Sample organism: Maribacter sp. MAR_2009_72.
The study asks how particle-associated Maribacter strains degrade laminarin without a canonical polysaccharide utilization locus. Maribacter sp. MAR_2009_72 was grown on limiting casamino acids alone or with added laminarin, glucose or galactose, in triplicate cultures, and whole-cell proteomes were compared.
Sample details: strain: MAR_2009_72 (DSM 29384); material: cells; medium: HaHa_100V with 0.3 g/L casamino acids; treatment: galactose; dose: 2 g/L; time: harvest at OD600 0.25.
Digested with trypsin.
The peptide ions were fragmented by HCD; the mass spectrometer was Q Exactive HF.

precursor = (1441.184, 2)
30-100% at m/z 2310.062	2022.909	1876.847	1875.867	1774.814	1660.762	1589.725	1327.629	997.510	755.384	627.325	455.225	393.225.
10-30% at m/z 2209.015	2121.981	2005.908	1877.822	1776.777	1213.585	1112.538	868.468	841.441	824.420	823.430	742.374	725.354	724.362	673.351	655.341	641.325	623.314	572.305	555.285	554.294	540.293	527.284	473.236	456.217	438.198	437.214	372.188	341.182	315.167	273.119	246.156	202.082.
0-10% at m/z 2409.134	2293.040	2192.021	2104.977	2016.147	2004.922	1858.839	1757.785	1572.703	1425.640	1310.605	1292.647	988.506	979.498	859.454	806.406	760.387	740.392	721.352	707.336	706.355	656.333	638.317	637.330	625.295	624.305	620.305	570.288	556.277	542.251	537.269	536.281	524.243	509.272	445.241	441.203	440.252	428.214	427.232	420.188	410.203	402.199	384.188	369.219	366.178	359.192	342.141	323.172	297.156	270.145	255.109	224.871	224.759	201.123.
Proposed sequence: SLNSAVTSVFTNAFDNTDELQSFFAR
Reliability: 99%
PTMs: none; Elemental formula: C127H189N33O44; Calculated mass: 2880.3566 Da; Explained intensity: 71%; Bonds covered: 22 of 25; Observed mass: 2880.353 Da
Assigned peaks:
2022.91  y17
1327.63  y11
1589.73  y13
1875.87  y16
627.33  y5
1660.76  y14
455.23  b5-18
1774.81  y15
997.51  y8
2310.06  y20
755.38  y6
393.23  y3
868.47  y7
473.24  b5
2209.02  y19
554.29  b6-18
1112.54  y9
841.44  b9-18
1213.59  y10
2121.98  y18
540.29  y4
572.31  b6
246.16  y2
2005.91  y17-17
742.37  b8-18
273.12  NSA internal
315.17  b3
202.08  NS internal
655.34  b7-18
673.35  b7
372.19  NSAV internal
201.12  b2
384.19  b4-18
1292.65  b13
1858.84  y16-17
1757.79  y15-17
402.20  b4
2293.04  y20-17
2004.92  y17-18
2409.13  y21
1310.61  y11-17
859.45  b9
760.39  b8
1425.64  y12-17
359.19  SAVT internal
988.51  b10-18
1572.70  y13-17
979.50  y8-18
297.16  b3-18
445.24  a5
255.11  NSA-18 internal
2104.98  y18-17